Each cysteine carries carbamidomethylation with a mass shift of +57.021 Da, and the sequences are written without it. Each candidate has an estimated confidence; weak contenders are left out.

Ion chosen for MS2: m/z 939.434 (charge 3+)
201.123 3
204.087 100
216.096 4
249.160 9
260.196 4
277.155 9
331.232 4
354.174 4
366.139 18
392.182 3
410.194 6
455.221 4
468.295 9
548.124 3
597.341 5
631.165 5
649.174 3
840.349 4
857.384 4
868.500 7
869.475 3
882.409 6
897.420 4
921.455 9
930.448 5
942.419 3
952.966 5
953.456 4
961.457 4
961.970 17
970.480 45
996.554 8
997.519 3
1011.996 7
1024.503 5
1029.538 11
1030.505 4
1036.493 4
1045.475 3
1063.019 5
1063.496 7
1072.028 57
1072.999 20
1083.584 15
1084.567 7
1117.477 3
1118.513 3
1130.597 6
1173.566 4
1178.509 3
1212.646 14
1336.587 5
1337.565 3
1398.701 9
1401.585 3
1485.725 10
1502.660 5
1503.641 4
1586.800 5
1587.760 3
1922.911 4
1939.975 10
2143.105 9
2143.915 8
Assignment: APANTSWESGASALEHALK, glycosylated (about 876 Da of glycan, composition uncertain)
Assignment confidence: highly likely, 90%
Competing matches: none
Precursor neutral mass: 2815.280 Da
Fragment ions: oxonium HexNAc = 204.087 | int(NT) = 216.096 | y2 = 260.196 | y3 = 331.232 | b4 = 354.174 | oxonium HexHexNAc = 366.139 | b5 = 455.221 | y4 = 468.295 | y5 = 597.341 | b8-NH3 = 840.349 | b8 = 857.384 | y8 = 868.500 | b18++ = 897.420 | Y0++ = 970.480 | y10 = 996.554 | Y1++ = 1072.028 | y11 = 1083.584 | Y2++ = 1173.566 | y12 = 1212.646 | y13 = 1398.701 | y14 = 1485.725 | y15 = 1586.800 | Y0 = 1939.975

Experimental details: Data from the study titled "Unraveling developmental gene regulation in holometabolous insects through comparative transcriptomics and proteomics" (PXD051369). The sample was taken from Bombyx mori. Recorded for this sample: material: whole animal; time: egg, freshly laid (white); stage: egg. Protease for the digest: trypsin. Instrument used: Orbitrap Exploris 480. Fragmentation used: HCD.